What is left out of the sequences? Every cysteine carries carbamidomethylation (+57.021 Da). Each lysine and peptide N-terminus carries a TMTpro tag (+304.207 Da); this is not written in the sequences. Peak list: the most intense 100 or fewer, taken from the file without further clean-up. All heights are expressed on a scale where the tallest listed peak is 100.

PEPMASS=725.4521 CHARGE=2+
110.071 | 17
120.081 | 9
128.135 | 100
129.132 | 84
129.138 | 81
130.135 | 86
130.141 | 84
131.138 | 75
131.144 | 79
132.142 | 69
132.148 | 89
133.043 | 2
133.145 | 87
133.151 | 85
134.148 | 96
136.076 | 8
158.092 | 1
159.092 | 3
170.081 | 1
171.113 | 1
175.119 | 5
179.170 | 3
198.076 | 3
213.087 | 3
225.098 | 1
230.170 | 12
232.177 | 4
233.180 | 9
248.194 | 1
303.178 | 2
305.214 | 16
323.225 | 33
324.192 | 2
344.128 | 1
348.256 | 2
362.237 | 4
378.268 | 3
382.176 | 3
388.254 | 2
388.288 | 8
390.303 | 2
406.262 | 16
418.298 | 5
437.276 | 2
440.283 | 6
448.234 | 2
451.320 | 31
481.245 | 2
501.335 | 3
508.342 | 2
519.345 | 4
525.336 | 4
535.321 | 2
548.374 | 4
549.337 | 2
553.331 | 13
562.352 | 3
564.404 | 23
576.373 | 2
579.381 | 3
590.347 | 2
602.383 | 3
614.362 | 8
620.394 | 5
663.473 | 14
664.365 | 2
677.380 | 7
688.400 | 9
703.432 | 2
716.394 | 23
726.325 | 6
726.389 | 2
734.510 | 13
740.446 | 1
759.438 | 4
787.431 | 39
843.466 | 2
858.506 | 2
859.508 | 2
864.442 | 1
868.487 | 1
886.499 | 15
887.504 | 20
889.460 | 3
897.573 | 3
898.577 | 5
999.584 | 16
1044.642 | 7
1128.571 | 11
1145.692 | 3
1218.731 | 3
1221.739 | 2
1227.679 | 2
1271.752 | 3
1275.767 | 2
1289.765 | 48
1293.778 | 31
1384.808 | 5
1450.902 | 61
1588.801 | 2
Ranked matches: {"TFYAVLK": 0.99}
Elemental formula: C58[13C]14H114N10[15N]4O16
Species: Rattus norvegicus
Residues the ladder does not order: none
Annotated peaks: 128.135 = reporter | 134.148 = reporter | 132.148 = reporter | 133.145 = reporter | 130.135 = reporter | 133.151 = reporter | 129.132 = reporter | 130.141 = reporter | 129.138 = reporter | 131.144 = reporter | 131.138 = reporter | 132.142 = reporter | 787.431 = b4+ | 451.320 = y1+ | 564.404 = y2+ | 716.394 = b3+ | 406.262 = b1+ | 305.214 = tag ion | 999.584 = b6+ | 886.499 = b5+ | 663.473 = y3+ | 553.331 = b2+ | 734.510 = y4+ | 120.081 = imm F | 688.400 = a3+ | 136.076 = imm Y | 1044.642 = y6+ | 759.438 = a4+ | 525.336 = a2+ | 897.573 = y5+ | 378.268 = a1+ | 382.176 = internal FYA | 535.321 = b2-H2O+ | 858.506 = a5+ | 481.245 = internal FYAV | 868.487 = b5-H2O+

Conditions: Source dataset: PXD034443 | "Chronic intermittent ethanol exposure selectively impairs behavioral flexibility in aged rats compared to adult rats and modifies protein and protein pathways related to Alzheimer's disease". The material is from Rattus norvegicus. Experimental condition: material: hippocampus; time: aged (70 weeks old at start); tmt mix: ethanol gavage and water gavage rats; fraction: 20. The digestion used trypsin. Note that the instrument was Q Exactive HF.